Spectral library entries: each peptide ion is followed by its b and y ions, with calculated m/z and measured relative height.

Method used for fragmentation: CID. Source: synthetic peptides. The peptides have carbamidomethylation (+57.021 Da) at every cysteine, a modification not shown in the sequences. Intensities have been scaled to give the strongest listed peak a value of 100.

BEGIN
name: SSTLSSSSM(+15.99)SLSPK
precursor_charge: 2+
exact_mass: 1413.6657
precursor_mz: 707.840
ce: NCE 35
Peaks
[244.166, 32] "y2"
[276.119, 4] "b3"
[331.198, 100] "y3"
[383.194, 1] "y7(2+)"
[389.203, 13] "b4"
[444.282, 5] "y4"
[470.226, 1] "y9(2+)"
[476.235, 11] "b5"
[513.742, 2] "y10(2+)"
[531.314, 17] "y5"
[563.267, 7] "b6"
[570.284, 10] "y11(2+)"
[620.808, 19] "y12(2+)"
[650.299, 12] "b7"
[664.324, 4] "y13(2+)"
[678.349, 17] "y6"
[737.331, 2] "b8"
[765.381, 43] "y7"
[852.413, 42] "y8"
[884.367, 8] "b9"
[939.445, 63] "y9"
[971.399, 3] "b10"
[1026.477, 86] "y10"
[1084.483, 61] "b11"
[1139.561, 11] "y11"
[1171.515, 54] "b12"
[1240.609, 2] "y12"
[1268.568, 1] "b13"
END

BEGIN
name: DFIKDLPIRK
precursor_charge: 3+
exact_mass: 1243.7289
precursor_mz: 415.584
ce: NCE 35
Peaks
[147.113, 1] "y1"
[152.111, 1] "y2(2+)"
[208.653, 1] "y3(2+)"
[252.644, 1] "b4(2+)"
[257.179, 27] "y4(2+)"
[263.103, 6] "b2"
[303.214, 2] "y2"
[310.158, 1] "b5(2+)"
[313.721, 100] "y5(2+)"
[366.700, 1] "b6(2+)"
[371.235, 2] "y6(2+)"
[376.187, 2] "b3"
[415.226, 1] "b7(2+)"
[416.298, 1] "y3"
[435.282, 8] "y7(2+)"
[491.824, 44] "y8(2+)"
[504.282, 4] "b4"
[513.351, 25] "y4"
[549.819, 3] "b9(2+)"
[565.358, 1] "y9(2+)"
[619.309, 35] "b5"
[626.435, 1] "y5"
[732.393, 5] "b6"
[741.462, 3] "y6"
[829.445, 1] "b7"
[869.557, 1] "y7"
[942.529, 1] "b8"
END

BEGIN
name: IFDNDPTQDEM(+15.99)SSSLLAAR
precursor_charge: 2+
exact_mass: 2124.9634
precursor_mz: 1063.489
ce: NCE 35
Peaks
[317.193, 11] "y3"
[376.187, 2] "b3"
[430.277, 16] "y4"
[476.250, 1] "y9(2+)"
[490.230, 3] "b4"
[540.771, 1] "y10(2+)"
[543.361, 9] "y5"
[605.257, 32] "b5"
[630.393, 16] "y6"
[662.314, 1] "y12(2+)"
[702.309, 1] "b6"
[717.425, 16] "y7"
[761.364, 22] "y14(2+)"
[803.357, 6] "b7"
[804.457, 24] "y8"
[818.878, 6] "y15(2+)"
[875.899, 10] "y16(2+)"
[931.416, 14] "b8"
[933.413, 19] "y17(2+)"
[951.493, 19] "y9"
[1006.947, 6] "y18(2+)"
[1046.443, 13] "b9"
[1080.535, 22] "y10"
[1175.485, 6] "b10"
[1195.562, 47] "y11"
[1322.521, 6] "b11"
[1323.621, 16] "y12"
[1409.553, 5] "b12"
[1424.669, 6] "y13"
[1496.585, 4] "b13"
[1521.721, 100] "y14"
[1583.617, 2] "b14"
[1636.748, 8] "y15"
[1696.701, 6] "b15"
[1750.791, 1] "y16"
[1809.785, 13] "b16"
[1865.818, 2] "y17"
[1880.822, 6] "b17"
[1951.859, 4] "b18"
END

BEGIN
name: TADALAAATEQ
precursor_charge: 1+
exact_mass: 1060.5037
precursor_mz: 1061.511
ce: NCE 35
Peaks
[359.156, 2] "b4"
[377.167, 1] "y3"
[448.204, 3] "y4"
[472.240, 2] "b5"
[519.241, 18] "y5"
[543.277, 8] "b6"
[590.278, 21] "y6"
[614.314, 37] "b7"
[685.352, 80] "b8"
[703.362, 8] "y7"
[774.399, 3] "y8"
[786.399, 59] "b9"
[889.426, 5] "y9"
[915.442, 100] "b10"
[960.463, 1] "y10"
END

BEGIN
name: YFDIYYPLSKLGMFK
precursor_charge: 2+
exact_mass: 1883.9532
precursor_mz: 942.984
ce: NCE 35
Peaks
[294.181, 2] "y2"
[311.139, 3] "b2"
[425.222, 1] "y3"
[426.166, 22] "b3"
[482.243, 4] "y4"
[539.250, 5] "b4"
[592.331, 4] "y10(2+)"
[595.327, 4] "y5"
[702.313, 10] "b5"
[702.366, 10] "b11(2+)"
[723.422, 4] "y6"
[730.405, 15] "y12(2+)"
[730.877, 15] "b12(2+)"
[787.918, 17] "y13(2+)"
[796.397, 1] "b13(2+)"
[810.454, 7] "y7"
[861.452, 5] "y14(2+)"
[865.377, 12] "b6"
[869.931, 2] "b14(2+)"
[923.538, 3] "y8"
[962.429, 1] "b7"
[1020.591, 100] "y9"
[1075.514, 1] "b8"
[1162.546, 1] "b9"
[1183.654, 57] "y10"
[1290.641, 1] "b10"
[1346.718, 38] "y11"
[1403.725, 3] "b11"
[1459.802, 3] "y12"
[1460.746, 4] "b12"
[1574.829, 4] "y13"
[1591.786, 5] "b13"
[1721.897, 1] "y14"
[1738.855, 2] "b14"
END